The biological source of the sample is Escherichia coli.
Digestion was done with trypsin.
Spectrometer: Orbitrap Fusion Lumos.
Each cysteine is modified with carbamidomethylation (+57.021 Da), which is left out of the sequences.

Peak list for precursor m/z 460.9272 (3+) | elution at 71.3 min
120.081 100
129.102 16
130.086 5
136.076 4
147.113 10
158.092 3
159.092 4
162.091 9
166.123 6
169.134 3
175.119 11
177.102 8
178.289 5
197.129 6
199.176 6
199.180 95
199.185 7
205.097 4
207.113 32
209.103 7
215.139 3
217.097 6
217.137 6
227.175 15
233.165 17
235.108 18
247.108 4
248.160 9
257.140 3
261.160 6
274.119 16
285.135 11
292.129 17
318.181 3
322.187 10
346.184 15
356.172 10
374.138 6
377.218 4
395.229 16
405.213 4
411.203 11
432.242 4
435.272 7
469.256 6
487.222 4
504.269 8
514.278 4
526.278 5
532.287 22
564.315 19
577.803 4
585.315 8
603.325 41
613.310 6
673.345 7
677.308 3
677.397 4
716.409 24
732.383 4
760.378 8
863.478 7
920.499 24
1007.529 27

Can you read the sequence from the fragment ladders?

The precursor is at m/z 460.9272, its charge is 3+, and its neutral mass is 1379.760 Da.

y ladder as read from the C-terminus, with water plus a proton (19.018) as the base:
y1 147.113: +128.095 = K
y2 248.160: +101.047 = T
y3 395.229: +147.069 = F
y4 532.287: +137.058 = H
y5 603.325: +71.038 = A
y6 716.409: +113.084 = L/I
y7 863.478: +147.069 = F
y8 920.499: +57.021 = G
y9 1007.529: +87.030 = S
Gap from the last y ion to MH+: 373.24 = an unread stretch

So far the sequence reads <gap 373.24>SGFLAHFTK, with masses in place of the unread parts. Each L may be isoleucine.

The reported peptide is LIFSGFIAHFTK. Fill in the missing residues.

373.24 = LIF (calculated 373.237)
The peptide's calculated mass is 1379.760 Da.

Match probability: 99%
Fragment matches:
imm F	120.081
y1-H2O	129.102
y1-NH3	130.086
y1	147.113
internal GF-CO	177.102
a2	199.180
internal GF	205.097
internal FS-CO	207.113
internal AH	209.103
internal FS-H2O	217.097
b2	227.175
internal IF-CO	233.165
internal FS	235.108
y2	248.160
internal HF-CO	257.140
internal IF	261.160
internal FSG-H2O	274.119
internal HF	285.135
internal FSG	292.129
internal GFI	318.181
internal IAH	322.187
internal AHF	356.172
y3-H2O	377.218
y3	395.229
internal IFSG	405.213
y7++	432.242
internal FIAH	469.256
y9++	504.269
y4-H2O	514.278
y4	532.287
y10++	577.803
y5-H2O	585.315
y5	603.325
y6	716.409
y7	863.478
y8	920.499
y9	1007.529